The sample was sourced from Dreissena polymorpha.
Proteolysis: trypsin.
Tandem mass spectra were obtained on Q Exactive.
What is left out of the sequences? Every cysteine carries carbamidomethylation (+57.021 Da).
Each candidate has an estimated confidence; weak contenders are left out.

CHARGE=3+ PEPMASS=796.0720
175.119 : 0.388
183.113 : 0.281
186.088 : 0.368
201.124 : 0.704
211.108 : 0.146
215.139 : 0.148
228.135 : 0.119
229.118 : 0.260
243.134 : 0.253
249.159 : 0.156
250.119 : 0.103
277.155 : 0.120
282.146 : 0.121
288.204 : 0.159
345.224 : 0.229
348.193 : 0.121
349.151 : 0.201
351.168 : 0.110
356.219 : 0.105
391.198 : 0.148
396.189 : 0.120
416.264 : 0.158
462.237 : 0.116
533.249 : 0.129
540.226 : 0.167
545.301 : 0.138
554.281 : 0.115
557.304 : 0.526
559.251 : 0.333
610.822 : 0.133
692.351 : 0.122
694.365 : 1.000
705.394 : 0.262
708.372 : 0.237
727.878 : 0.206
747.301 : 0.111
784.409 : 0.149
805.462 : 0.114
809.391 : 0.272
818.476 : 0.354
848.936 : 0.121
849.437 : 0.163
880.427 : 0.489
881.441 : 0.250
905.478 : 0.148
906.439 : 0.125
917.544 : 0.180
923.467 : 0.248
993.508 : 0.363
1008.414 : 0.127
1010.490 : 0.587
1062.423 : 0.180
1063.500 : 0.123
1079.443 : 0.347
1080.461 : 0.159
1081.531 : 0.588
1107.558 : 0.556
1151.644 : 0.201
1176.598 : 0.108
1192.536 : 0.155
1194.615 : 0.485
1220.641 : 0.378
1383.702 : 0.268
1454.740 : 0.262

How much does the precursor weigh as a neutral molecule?
Applying (m/z − 1.00728) × 3 yields 2385.194 Da.

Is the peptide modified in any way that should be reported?
None to report.

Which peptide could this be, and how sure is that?
EVANYLELAYLNLADHPDVAR [confident]

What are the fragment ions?
694.365: y6
201.124: a2
1107.558: y10
557.304: y5
880.427: y8
175.119: y1
1220.641: y11
186.088: internal-AN
993.508: y9
559.251: b5-H2O
809.391: y7
1383.702: y12
1454.740: y13
229.118: b2
243.134: internal-LE
345.224: y3
727.878: y13++
349.151: internal-ANY
849.437: y15++ 13C
249.159: internal-YL-CO
784.409: y14++
215.139: internal-LE-CO
391.198: internal-NYL
905.478: y16++
211.108: b2-H2O
610.822: y11++
692.351: y12++
282.146: b3-H2O
348.193: internal-LAY
848.936: y15++
277.155: internal-YL
396.189: b4-H2O
228.135: internal-LN
462.237: internal-ANYL
554.281: y10++
356.219: internal-LEL
Probable second peptide in the scan: WGTDESAFNAILASQSYEQLR/3 at m/z 796.05, with y2 288.204, y3 416.264, y4 545.301, y5 708.372, y8 1010.490, b10 1079.443, y9 1081.531, y10 1194.615